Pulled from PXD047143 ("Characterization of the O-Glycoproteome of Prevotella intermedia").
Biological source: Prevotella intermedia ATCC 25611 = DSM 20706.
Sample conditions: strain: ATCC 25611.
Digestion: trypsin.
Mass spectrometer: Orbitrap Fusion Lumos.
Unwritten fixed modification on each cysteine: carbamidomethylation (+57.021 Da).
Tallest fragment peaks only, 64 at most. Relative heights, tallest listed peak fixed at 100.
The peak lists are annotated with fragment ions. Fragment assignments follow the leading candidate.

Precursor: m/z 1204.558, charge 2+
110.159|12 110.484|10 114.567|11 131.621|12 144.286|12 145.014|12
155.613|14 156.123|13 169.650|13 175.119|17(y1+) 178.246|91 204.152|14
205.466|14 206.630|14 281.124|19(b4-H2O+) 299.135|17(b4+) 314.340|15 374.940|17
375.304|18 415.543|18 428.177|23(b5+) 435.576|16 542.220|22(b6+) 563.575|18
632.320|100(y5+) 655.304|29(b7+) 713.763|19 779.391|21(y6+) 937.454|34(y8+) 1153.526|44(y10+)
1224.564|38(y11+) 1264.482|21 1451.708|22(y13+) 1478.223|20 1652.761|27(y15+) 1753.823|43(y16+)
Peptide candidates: {"[+26.0157]-GGSAENLTSNNLASEASFPCTVR": "probable"}
Calculated monoisotopic mass: 2407.1074 Da
Matched intensity: 53%
Bond coverage: 12 of 22
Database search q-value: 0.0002
Measured neutral mass: 2407.101 Da
Residues whose order the peaks leave open: G1-A4, S9-N10, N11-L12, S14-E15, A16-S17, P19-V22